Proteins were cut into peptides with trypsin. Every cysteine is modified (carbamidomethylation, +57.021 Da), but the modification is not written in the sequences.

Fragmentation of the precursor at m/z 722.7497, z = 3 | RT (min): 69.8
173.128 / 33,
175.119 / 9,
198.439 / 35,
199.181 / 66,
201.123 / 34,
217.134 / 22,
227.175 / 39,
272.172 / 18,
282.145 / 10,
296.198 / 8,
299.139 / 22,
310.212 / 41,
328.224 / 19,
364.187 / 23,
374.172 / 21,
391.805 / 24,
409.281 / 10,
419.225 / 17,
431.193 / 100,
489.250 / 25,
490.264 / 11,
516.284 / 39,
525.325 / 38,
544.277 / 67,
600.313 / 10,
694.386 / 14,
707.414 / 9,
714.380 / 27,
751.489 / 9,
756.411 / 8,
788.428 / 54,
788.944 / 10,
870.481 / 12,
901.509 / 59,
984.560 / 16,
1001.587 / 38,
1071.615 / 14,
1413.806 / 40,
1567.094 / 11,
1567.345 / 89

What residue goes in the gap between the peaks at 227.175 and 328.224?
The residue matching the gap of 101.049 is threonine (T), residue mass 101.048.

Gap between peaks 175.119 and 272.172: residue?
It works out to 97.053, which fits proline (P) (residue mass 97.053).

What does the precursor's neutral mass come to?
2165.227 Da = 3 × (m/z − 1.00728).

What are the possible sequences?
1. ILTVYYPTTISYLLPRPR - 99%

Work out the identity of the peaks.
175.119: y1, 199.181: a2, 227.175: b2, 272.172: y2, 310.212: b3-H2O, 328.224: b3, 364.187: internal-TVY, 409.281: b4-H2O, 525.325: y4, 707.414: y12++, 751.489: y6, 788.944: y13++, 870.481: y14++, 984.560: y8-NH3, 1001.587: y8, 1413.806: y12